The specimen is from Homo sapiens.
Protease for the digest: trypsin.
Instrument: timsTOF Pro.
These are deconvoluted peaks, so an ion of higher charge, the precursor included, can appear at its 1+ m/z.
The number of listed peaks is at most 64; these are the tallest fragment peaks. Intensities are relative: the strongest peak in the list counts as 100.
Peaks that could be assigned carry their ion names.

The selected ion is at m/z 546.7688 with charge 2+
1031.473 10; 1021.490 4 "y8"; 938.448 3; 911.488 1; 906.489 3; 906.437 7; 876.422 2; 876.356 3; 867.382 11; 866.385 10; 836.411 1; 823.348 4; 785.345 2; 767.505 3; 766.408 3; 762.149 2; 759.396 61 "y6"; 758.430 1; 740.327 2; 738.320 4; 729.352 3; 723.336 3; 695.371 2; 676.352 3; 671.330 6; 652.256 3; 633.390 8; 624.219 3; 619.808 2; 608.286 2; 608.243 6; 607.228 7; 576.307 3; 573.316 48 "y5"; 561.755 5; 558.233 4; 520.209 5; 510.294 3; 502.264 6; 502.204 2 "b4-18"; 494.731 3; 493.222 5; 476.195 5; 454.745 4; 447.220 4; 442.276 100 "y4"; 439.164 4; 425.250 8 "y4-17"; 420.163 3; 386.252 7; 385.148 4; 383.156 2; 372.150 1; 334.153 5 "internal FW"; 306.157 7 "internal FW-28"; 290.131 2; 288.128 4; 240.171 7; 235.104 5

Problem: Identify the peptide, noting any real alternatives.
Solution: ADFWMPAVR
ID confidence: 99%
Not ruled out: none close

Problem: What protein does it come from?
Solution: Immunoglobulin superfamily member 1 (IGSF1, Q8N6C5), residues 1117 to 1125.